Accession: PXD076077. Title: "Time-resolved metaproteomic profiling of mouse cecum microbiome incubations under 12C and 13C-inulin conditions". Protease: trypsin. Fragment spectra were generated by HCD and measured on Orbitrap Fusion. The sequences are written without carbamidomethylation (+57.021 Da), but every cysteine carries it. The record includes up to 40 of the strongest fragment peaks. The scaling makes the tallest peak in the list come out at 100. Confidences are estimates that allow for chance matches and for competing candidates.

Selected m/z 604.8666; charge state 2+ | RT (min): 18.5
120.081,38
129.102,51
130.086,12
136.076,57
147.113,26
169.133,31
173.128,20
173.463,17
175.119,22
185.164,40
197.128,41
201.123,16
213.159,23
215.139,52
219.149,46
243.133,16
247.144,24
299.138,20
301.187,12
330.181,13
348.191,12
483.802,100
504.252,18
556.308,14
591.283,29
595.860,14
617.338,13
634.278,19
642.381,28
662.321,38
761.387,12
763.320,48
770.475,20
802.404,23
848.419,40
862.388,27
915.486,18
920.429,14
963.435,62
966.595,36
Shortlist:
1. EIPVKPEVVAK (probable, 90%)
Modified residues: none; Elemental formula: C56H97N13O16; Mass error: +0.8 ppm; Explained intensity: 32%; Bond coverage: 4 of 10; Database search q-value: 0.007
Peak assignments: y1+ 147.113, y6+ 642.381, y7+ 770.475, y9+ 966.595, y9++ 483.802, b2+ 243.133, y1-H2O+ 129.102, y1-NH3+ 130.086, y2-NH3+ 201.123, a2+ 215.139, prec-H2O++ 595.860